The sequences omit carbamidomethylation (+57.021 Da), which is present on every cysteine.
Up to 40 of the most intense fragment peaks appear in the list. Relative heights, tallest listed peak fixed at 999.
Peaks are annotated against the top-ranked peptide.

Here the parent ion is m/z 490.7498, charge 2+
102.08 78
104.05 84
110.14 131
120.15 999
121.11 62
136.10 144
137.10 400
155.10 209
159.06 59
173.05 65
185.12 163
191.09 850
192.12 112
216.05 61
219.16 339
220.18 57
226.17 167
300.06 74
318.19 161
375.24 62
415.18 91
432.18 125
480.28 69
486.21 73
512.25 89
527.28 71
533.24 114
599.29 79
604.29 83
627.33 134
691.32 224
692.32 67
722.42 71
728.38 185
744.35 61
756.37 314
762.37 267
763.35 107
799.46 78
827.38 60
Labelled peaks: 155.10 -> y1, 318.19 -> y2, 432.18 -> y3, 533.24 -> y4, 604.29 -> y5, 691.32 -> y6, 762.37 -> y7, 219.16 -> b2, 137.10 -> y1-18, 300.06 -> y2-18, 415.18 -> y3-17, 744.35 -> y7-18, 191.09 -> a2, 120.15 -> imm(F), 136.10 -> imm(Y), 692.32 -> y6+i, 763.35 -> y7+i
First choice: AFASATNYK(+8.01), 0.99
Calculated monoisotopic mass: 979.4854 Da
Explained intensity: 65%
Source protein: Zinc finger protein 143 (ZNF143, P52747)
Position in protein: 367-375
Precursor neutral mass: 979.485 Da

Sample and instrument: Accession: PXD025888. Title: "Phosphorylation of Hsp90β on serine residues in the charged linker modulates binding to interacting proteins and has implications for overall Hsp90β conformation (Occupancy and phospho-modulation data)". The sample was obtained from Homo sapiens. The spectra were recorded on Orbitrap Fusion. Fragment m/z values are accurate only to about 0.5.